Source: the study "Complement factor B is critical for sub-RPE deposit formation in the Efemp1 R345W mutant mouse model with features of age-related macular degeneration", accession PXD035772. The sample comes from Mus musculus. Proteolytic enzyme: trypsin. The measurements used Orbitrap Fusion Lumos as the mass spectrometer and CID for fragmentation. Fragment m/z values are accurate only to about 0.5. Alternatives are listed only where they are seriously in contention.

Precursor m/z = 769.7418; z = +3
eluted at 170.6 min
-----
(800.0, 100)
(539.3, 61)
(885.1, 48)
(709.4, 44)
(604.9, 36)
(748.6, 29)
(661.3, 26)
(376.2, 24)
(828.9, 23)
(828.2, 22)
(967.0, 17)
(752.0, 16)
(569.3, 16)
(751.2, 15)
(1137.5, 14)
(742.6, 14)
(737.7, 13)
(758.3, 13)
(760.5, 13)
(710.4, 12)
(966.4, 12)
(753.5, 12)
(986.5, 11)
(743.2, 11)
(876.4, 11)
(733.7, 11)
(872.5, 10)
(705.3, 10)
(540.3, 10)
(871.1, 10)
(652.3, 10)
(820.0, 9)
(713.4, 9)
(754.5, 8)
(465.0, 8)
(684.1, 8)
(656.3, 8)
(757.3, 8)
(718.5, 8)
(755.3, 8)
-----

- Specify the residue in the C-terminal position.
  K (lysine).

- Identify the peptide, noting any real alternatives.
  [TMT6plex]-LM[Oxidation]NDM[Oxidation]TAVALNYGIYK[TMT6plex]
How sure: near certain
Other possibilities: -

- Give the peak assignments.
  376.2 y1, 539.3 y2, 652.3 y3, 709.4 y4, 872.5 y5, 986.5 y6, 1137.5 b8, 569.3 b8 2+, 604.9 b9 2+, 661.3 b10 2+, 718.5 b11 2+, 800.0 b12 2+, 828.2 b13 2+, 885.1 b14 2+, 966.4 b15 2+, 540.3 y2 isotope, 710.4 y4 isotope

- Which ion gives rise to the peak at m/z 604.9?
  m/z 604.9 represents b9 2+, namely the first 9 residues (LMNDMTAVA), charge 2+.